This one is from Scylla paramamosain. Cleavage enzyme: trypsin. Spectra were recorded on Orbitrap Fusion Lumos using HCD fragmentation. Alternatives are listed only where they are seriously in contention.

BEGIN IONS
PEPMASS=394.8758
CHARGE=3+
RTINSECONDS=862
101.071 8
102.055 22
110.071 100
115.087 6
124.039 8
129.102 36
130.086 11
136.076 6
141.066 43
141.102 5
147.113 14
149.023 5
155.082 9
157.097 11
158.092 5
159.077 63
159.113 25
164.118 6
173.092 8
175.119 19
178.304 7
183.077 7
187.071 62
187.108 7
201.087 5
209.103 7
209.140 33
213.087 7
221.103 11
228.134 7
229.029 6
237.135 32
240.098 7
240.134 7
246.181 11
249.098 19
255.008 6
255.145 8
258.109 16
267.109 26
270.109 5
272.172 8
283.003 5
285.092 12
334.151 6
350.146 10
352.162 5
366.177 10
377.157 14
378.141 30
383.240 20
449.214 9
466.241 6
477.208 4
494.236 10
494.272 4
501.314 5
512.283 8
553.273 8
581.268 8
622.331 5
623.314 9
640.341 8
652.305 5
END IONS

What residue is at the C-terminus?
It is lysine (K).

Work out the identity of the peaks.
y1 (147.113) | y2 (246.181) | y3 (383.240) | y4 (512.283) | y5 (640.341) | b2 (157.097) | y1-NH3 (130.086) | y4-H2O (494.272) | y5-H2O (622.331) | y5-NH3 (623.314) | a2 (129.102) | internal GEA-H2O (240.098) | internal GEA (258.109) | internal EHV (366.177) | internal VQEH (494.236) | imm(Q) (101.071) | imm(E) (102.055) | imm(H) (110.071)

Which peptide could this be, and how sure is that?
{"VGEASVQEHVK": "99%"}

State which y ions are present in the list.
y1, y2, y3, y4 and y5.

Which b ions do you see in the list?
b2.